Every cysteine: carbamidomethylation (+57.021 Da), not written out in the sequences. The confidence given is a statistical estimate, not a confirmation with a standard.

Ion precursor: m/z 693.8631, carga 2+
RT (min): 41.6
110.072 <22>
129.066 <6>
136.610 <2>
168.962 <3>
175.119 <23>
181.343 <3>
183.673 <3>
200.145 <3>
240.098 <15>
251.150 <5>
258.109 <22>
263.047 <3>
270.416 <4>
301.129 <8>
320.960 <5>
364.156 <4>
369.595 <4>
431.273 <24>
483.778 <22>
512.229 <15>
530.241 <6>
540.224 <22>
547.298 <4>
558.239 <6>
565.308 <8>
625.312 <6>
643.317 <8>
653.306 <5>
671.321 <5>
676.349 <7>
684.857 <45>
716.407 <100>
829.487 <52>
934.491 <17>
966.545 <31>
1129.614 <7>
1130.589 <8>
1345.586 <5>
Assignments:
175.119	y_1+
431.273	y_3+
716.407	y_6+
829.487	y_7+
966.545	y_8+
483.778	y_8++
1129.614	y_9+
565.308	y_9++
258.109	b_2+
671.321	b_5+
240.098	b_2-H2O+
540.224	b_4-H2O+
653.306	b_5-H2O+
643.317	a_5+
684.857	p-H2O++
251.150	int. HL
301.129	int. YH
110.072	H immonium
Rank 1: EQYHLGLDQKR
P(correct): 0.99
Other candidates: none in contention
Mods: none; Error: +4.7 ppm; Protein match: Beta-glucuronidase (GUSB, P08236); Taxon: Homo sapiens; Measured neutral mass: 1385.712 Da; Order not shown by the fragments: E1-Q2, G6-D8, Q9-K10

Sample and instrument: The sample derives from Homo sapiens. The spectra were recorded with HCD fragmentation.